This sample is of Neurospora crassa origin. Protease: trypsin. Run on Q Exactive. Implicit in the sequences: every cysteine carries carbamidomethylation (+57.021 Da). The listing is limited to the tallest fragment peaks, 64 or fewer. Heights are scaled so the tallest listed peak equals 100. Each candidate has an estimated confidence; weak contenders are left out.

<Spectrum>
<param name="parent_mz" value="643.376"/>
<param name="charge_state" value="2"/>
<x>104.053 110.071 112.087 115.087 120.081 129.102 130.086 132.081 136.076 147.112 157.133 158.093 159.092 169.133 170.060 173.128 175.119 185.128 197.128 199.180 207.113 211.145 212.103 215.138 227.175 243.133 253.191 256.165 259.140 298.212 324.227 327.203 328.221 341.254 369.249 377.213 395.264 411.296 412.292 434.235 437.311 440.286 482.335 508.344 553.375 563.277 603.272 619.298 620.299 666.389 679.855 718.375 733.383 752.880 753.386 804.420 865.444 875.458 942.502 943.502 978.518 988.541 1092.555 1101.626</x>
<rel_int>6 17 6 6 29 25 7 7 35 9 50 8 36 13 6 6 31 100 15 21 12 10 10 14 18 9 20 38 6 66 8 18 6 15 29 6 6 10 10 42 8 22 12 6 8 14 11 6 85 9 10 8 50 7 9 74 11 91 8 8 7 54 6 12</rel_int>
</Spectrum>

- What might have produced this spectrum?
  ALILAALGEGTTR (confidence 99%)

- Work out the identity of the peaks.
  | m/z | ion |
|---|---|
| 185.13 | b2 |
| 875.46 | y9 |
| 620.30 | y6 |
| 804.42 | y8 |
| 298.21 | b3 |
| 988.54 | y10 |
| 157.13 | a2 |
| 733.38 | y7 |
| 434.24 | y4 |
| 256.17 | LAA internal |
| 175.12 | y1 |
| 369.25 | ILAA internal |
| 199.18 | LI-CO internal |
| 227.18 | LI internal |
| 563.28 | y5 |
| 482.34 | b5 |
| 1101.63 | y11 |
| 603.27 | y6-NH3 |
| 411.30 | b4 |
| 158.09 | y1-NH3 |
| 553.38 | b6 |
| 112.09 | R-NH3 immonium |
| 377.21 | y3 |
| 259.14 | y2-NH3 |